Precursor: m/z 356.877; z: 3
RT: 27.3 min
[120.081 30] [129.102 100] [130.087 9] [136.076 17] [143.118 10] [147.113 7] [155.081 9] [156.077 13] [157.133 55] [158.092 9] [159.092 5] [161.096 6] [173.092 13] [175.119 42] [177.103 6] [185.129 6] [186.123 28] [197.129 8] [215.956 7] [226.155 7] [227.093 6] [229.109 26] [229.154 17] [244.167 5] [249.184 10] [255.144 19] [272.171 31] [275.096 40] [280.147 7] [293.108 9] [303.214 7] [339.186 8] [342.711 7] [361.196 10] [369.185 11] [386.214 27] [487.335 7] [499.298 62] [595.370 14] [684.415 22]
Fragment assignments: 175.119 y1 +R | 272.171 y2 +P | 386.214 y3 +N | 499.298 y4 +I | 684.415 y6 +GK | 342.711 y6^2+ | 185.129 b2 +AI | 158.092 y1-17 | 255.144 y2-17 | 369.185 y3-17 | 157.133 a2
Assignment: AIEAGKINPR
Posterior probability: 99%
PTMs: none
Formula: C46H81N15O14
Explained intensity: 40%
Backbone bonds with an ion: 6 of 9
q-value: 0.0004
Observed mass: 1067.609 Da
Termini: one end was not made by the enzyme
Order taken from the database: A1-I2, E3-A4, G5-K6

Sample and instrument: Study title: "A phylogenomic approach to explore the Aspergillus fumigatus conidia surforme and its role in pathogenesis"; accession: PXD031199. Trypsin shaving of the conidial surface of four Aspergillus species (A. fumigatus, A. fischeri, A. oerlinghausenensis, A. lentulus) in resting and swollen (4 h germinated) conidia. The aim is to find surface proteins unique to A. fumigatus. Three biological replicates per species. The sample: material: conidial surface peptides (trypsin shaving); medium: potato dextrose agar. Enzyme used for proteolysis: trypsin. The experiment used Q Exactive HF as its mass spectrometer.